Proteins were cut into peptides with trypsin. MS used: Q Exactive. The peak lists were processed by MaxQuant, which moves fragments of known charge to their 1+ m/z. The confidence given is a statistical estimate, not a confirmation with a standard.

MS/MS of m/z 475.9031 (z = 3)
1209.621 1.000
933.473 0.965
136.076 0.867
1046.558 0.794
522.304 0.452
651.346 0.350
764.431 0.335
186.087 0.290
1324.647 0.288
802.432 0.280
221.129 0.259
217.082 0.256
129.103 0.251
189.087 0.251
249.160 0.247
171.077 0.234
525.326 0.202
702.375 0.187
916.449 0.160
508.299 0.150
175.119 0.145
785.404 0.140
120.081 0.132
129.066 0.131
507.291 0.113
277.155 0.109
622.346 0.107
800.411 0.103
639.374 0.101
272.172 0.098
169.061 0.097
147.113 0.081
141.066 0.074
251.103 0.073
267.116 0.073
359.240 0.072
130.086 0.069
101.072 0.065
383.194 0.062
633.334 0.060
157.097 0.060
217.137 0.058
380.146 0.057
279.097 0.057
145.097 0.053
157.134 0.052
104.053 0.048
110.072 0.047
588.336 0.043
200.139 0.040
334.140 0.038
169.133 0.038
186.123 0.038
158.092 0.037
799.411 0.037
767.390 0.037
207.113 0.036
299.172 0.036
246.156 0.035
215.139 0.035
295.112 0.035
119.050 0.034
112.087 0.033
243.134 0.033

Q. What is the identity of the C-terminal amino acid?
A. R (arginine).

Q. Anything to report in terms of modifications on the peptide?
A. No modification to report.

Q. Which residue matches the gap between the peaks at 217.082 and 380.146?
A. A residue mass of 163.063, that of tyrosine (Y), matches the observed gap of 163.064.

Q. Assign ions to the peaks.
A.
y1 +R 175.119
y2 +P 272.172
y4 +PR 525.326
y5 +N 639.374
y6 +Y 802.432
y7 +M 933.473
y8 +I 1046.558
y9 +Y 1209.621
y10 +D 1324.647
b2 +TD 217.082
b3 +Y 380.146
y1-NH3 158.092
y4-NH3 508.299
y5-NH3 622.346
y6-NH3 785.404
y7-NH3 916.449
a2 189.087
int. YI-CO 249.160
int. DY-CO 251.103
int. MY-CO 267.116
int. YI 277.155
int. DY 279.097
int. MY 295.112
Imm-M 104.053
Imm-R-NH3 112.087
Imm-Y 136.076

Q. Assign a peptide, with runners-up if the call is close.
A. TDYIMYNPRPR (very high, 99%)

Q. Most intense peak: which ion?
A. Peak at m/z 1209.621, assigned y9: the last 9 residues (YIMYNPRPR), charge 1+.